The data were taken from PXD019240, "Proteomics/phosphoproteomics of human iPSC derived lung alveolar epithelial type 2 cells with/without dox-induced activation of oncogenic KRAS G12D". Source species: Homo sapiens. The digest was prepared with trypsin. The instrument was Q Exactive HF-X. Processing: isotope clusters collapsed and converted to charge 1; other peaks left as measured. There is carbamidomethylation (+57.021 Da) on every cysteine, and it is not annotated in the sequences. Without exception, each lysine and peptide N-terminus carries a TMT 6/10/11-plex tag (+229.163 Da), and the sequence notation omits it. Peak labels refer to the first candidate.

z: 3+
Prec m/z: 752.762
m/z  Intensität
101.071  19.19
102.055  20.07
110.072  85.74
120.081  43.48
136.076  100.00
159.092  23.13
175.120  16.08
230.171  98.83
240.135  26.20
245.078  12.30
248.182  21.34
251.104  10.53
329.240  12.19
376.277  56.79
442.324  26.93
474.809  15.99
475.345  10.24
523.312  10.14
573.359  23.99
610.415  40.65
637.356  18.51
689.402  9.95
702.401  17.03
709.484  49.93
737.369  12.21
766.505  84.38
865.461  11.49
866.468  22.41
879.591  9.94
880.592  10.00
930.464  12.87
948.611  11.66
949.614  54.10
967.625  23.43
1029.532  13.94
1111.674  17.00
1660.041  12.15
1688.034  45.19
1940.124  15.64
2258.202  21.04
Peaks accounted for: y_1 at 376.277; y_2 at 523.312; y_3 at 637.356; b_1 at 329.240; b_2 at 442.324; b_4 at 610.415; b_5 at 709.484; b_6 at 766.505; b_7 at 879.591; y_3-CH4SO at 573.359; y_4-CH4SO at 702.401; y_5-CH4SO at 865.461; b_8-H2O at 948.611; b_9-H2O at 1111.674; imm. E at 102.055; imm. Y at 136.076; intact tag at 230.171; b_7 isotope at 880.592
Proposed peptide: VLPAVGISYVVYENM[+15.9949]K (confidence 99%)
Mods: oxidation on M15; Chemical formula: C99[13C]8H172N20[15N]2O28S; Calculated mass: 2255.2641 Da; Bond coverage: 9 of 15; Taxon: Homo sapiens; Order not fixed by the main ion series: P3-A4, S8-E13